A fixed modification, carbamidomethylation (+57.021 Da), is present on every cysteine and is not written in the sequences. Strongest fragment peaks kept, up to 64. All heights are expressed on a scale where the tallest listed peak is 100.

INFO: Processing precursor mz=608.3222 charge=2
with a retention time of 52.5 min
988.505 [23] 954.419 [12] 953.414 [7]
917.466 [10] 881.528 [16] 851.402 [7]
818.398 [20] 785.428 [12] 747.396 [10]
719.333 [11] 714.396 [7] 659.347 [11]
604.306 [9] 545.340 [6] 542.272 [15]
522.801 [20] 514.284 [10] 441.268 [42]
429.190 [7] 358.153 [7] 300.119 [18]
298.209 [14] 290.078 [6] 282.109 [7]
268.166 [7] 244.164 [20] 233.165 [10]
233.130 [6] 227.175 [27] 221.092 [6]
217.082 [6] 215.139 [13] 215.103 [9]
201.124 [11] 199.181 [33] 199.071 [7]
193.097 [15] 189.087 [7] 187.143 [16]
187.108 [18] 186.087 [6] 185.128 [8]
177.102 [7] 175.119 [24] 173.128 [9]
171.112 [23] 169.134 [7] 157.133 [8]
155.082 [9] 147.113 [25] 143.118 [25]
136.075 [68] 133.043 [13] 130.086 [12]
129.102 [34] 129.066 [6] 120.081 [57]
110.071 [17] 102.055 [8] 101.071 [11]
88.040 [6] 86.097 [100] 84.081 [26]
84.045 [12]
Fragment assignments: 147.113 (y1) | 244.164 (y2) | 714.396 (y6) | 785.428 (y7) | 217.082 (b2) | 129.102 (y1-H2O) | 130.086 (y1-NH3) | 199.071 (b2-H2O) | 300.119 (b3-H2O) | 88.040 (a1) | 189.087 (a2) | 358.153 (internal GYH) | 429.190 (internal AGYH) | 84.081 (imm(K-NH3)) | 86.097 (imm(L/I)) | 110.071 (imm(H)) | 136.075 (imm(Y))
Leading candidate: DTTIAGYHIPK - strong
PTMs: none
Chemical formula: C55H86N14O17
Monoisotopic mass: 1214.6295 Da
Intensity explained: 36%
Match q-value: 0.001
Precursor neutral mass: 1214.630 Da
Residues the ladder does not order: D1-T2, T3-I4, G6-I9
Apparently also in the isolation window: ILAVVDESNVR/2 at m/z 607.84, with 175.119 (y1) | 227.175 (b2) | 604.306 (y5) | 719.333 (y6) | 818.398 (y7) | 917.466 (y8) | 988.505 (y9)

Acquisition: Enzymatic digestion was performed using trypsin. The instrument in this experiment was Q Exactive HF-X; ions were fragmented by HCD.